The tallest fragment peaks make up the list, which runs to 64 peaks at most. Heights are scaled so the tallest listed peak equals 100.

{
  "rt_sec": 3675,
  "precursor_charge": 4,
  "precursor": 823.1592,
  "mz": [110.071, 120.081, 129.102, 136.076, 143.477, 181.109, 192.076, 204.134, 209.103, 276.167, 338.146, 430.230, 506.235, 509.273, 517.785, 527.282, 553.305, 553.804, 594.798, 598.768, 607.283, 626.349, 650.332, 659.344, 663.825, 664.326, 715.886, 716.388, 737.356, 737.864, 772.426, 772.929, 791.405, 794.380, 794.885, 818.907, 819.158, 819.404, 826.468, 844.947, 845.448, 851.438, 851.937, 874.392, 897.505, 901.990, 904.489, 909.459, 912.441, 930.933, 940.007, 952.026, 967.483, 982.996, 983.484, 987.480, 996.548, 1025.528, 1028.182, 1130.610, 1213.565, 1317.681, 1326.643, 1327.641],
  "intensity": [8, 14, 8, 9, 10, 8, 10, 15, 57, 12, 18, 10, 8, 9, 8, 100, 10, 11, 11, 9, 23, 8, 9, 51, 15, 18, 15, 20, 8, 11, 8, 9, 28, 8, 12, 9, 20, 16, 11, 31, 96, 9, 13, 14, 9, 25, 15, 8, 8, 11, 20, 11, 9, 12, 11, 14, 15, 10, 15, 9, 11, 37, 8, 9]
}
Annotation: no assignments
Candidate peptides: no reliable match

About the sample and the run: Protein digestion was performed with trypsin. The data come from Orbitrap Ascend.